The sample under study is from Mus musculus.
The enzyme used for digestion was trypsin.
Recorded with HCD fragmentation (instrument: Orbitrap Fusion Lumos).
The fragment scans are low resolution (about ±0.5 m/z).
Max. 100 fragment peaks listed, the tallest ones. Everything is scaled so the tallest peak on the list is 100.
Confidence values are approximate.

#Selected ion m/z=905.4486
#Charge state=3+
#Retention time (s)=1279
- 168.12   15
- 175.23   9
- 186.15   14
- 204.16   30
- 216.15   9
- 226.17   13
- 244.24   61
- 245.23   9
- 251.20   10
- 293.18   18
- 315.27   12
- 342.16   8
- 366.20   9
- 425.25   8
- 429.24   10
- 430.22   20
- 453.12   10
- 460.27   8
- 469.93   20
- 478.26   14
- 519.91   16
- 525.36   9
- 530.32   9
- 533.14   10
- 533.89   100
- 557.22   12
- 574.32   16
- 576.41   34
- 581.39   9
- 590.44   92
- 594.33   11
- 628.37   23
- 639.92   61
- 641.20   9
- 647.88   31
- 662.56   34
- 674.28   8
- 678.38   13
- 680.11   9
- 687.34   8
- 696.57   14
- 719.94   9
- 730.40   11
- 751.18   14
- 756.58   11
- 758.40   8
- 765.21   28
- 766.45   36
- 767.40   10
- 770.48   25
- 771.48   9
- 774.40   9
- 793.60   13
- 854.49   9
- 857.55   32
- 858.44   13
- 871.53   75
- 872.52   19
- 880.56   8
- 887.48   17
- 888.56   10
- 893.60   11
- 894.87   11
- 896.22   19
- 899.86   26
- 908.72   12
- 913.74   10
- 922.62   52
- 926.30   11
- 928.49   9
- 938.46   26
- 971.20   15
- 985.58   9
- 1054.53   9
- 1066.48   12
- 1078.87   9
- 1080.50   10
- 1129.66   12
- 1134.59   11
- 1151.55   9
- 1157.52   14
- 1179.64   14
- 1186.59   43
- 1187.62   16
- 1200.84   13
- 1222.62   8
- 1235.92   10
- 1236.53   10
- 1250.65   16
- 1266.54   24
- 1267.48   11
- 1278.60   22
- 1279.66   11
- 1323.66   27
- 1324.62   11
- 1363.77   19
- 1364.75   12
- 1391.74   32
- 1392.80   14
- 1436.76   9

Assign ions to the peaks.
226.17: y2-H2O | 244.24: y2 | 315.27: y3 | 429.24: y4 | 469.93: b9++ | 530.32: y5 | 533.89: b10++ | 576.41: b5-H2O | 590.44: b11++ | 594.33: b5 | 639.92: b12++ | 647.88: b18+++ | 662.56: y12++ | 696.57: b13++ | 765.21: b14++ | 766.45: b7 | 767.40: b7 isotope | 774.40: y7 | 793.60: b15++ | 854.49: y8-NH3 | 871.53: y8 | 872.52: y8 isotope | 922.62: b17++ | 938.46: b9 | 971.20: b18++ | 1066.48: b10 | 1129.66: y10 or y21++ | 1134.59: b21-H2O++ | 1151.55: a11 | 1186.59: y11 | 1187.62: y11 isotope | 1200.84: b22++ | 1222.62: y23++ | 1278.60: b12 | 1323.66: y12 | 1324.62: y12 isotope | 1391.74: b13 | 1392.80: b13 isotope | 1436.76: y13

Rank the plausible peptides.
RNSVHGDGDQLVIHGEEPPFTNAPK
Match confidence: 99%
Close rivals: none in contention

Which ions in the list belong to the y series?
y2, y3, y4, y5, y7, y8, y11, y12, y13 and y23.

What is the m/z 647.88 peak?
mz=647.88; ion=b18+++; description=the first 18 residues (RNSVHGDGDQLVIHGEEP), charge 3+

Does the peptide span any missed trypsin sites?
The enzyme failed to cut after R1, giving a count of 1.

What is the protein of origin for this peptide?
Tissue factor (F3, P20352), residues 107 to 131.